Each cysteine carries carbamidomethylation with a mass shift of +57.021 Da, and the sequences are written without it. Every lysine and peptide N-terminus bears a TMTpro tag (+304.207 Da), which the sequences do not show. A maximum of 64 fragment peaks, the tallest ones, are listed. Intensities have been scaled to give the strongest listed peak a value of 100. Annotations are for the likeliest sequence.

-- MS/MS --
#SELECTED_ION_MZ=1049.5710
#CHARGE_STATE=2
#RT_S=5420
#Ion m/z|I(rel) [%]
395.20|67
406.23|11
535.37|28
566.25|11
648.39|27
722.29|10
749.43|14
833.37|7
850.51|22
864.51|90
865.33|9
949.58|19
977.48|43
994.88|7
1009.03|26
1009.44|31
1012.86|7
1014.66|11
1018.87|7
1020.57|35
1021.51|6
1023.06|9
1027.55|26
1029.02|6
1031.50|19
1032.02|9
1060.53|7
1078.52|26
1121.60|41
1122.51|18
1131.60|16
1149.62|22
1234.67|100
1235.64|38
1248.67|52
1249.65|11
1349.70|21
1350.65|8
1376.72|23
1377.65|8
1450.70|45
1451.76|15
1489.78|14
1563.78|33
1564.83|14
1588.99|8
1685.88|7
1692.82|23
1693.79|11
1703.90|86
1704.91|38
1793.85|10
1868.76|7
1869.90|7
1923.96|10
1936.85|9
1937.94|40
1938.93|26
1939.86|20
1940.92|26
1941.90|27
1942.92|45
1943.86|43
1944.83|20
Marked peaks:
y3	395.20
y6	722.29
y7	850.51
y9	1020.57
y10	1121.60
y11	1234.67
y12	1349.70
y13	1450.70
y14	1563.78
y15	1692.82
b1	406.23
b2	535.37
b3	648.39
b4	749.43
b5	864.51
b6	977.48
b7	1078.52
b8	1149.62
b9	1248.67
b10	1376.72
b11	1489.78
b12	1588.99
b13	1703.90
b15	1923.96
y7-NH3	833.37
b7-H2O	1060.53
b8-H2O	1131.60
b13-H2O	1685.88
y8 or a6	949.58
b5+i	865.33
y9+i	1021.51
y10+i	1122.51
y11+i	1235.64
b9+i	1249.65
y12+i	1350.65
b10+i	1377.65
y13+i	1451.76
y14+i	1564.83
y15+i	1693.79
b13+i	1704.91
Peptide: TELTDLTAVQLVDGYR, 99%
Chemical formula: C86[13C]7H153N21[15N]2O31 | Precursor error: -0.2 ppm | Matched intensity: 71% | Bonds covered: 14 of 15 | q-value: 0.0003 | Organism: Streptomyces formicae | Measured neutral mass: 2097.127 Da | Residues whose order the peaks leave open: G14-Y15

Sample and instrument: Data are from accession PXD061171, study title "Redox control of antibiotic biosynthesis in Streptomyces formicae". The sample is from Streptomyces formicae. Sample details: material: whole-cell biomass; medium: SFM agar; time: 5 days growth. Cleavage enzyme: trypsin. Run on Orbitrap Eclipse, fragmented with CID. Low-resolution MS/MS; allow 0.5 m/z on fragment masses.